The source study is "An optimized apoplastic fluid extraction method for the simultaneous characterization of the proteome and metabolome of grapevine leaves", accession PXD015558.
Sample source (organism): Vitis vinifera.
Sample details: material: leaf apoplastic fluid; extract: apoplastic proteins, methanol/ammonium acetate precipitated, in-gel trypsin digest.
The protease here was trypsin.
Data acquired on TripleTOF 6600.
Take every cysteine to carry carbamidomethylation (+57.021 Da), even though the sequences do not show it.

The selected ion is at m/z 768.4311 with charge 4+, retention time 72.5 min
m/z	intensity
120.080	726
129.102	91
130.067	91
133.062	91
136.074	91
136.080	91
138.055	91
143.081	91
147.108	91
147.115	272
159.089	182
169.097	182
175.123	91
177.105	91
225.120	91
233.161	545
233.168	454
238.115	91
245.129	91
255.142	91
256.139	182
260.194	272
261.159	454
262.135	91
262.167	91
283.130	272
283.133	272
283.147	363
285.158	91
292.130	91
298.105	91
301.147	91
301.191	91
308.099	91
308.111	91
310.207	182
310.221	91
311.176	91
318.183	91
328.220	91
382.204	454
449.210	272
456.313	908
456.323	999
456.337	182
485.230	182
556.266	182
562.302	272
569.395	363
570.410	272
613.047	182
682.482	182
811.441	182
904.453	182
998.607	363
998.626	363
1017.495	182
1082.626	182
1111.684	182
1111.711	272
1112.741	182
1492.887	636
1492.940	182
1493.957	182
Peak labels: 147.115 (y1+ +K), 260.194 (y2+ +I), 456.313 (y4+ +PV), 569.395 (y5+ +L), 682.482 (y6+ +I), 998.626 (y9+ +TSQ), 1111.711 (y10+ +L), 1492.887 (y14+), 261.159 (b2+ +IF), 449.210 (b4+ +MG), 562.302 (b5+ +L), 904.453 (b9+), 129.102 (y1-H2O+), 233.168 (a2+), 283.133 (PAN internal), 285.158 (ANV internal), 292.130 (SGF internal), 301.147 (SAAA internal), 310.207 (LPV internal), 318.183 (GFI internal), 382.204 (PANV internal), 485.230 (PASSAA internal), 120.080 (Imm-F), 262.167 (b2+ iso1)
Candidate sequences: {"IFMGLPASSAAAGSGFIPANVLTSQILPVIK": 0.90}
Elemental formula: C142H232N34O39S | Calculated mass: 3069.6937 Da | Explained intensity: 51% | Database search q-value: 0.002